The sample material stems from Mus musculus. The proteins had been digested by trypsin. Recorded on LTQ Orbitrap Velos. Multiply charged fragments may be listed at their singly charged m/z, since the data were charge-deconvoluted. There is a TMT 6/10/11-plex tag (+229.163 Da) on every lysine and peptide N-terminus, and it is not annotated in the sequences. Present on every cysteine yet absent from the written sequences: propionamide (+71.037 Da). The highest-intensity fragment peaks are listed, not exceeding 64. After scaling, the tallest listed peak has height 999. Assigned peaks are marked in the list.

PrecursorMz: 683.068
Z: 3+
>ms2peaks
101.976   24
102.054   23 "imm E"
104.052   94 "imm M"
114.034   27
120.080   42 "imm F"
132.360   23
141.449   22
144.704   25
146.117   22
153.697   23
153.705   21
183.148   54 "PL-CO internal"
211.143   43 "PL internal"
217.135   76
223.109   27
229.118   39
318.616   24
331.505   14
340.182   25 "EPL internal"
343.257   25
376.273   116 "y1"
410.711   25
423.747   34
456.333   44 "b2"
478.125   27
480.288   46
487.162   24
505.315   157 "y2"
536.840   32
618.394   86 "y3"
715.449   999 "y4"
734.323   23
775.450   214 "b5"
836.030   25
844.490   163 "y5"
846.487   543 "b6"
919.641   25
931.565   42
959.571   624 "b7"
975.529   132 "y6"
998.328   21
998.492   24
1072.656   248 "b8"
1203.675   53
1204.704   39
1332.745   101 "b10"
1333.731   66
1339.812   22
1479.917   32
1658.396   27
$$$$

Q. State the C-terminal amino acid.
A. K, that is, lysine.

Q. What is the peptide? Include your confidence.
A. LIFGDALLMEPLEK
Confidence: 99%

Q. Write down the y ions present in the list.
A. y1, y2, y3, y4, y5 and y6.

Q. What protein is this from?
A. 1-phosphatidylinositol 4,5-bisphosphate phosphodiesterase beta-1 (Plcb1, Q9Z1B3), residues 430 to 443 (shared; other genes: 1).

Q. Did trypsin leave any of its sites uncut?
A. None present.

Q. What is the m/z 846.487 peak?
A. m/z: 846.487 | Ion: b6 | Description: the first 6 residues (LIFGDA), charge 1+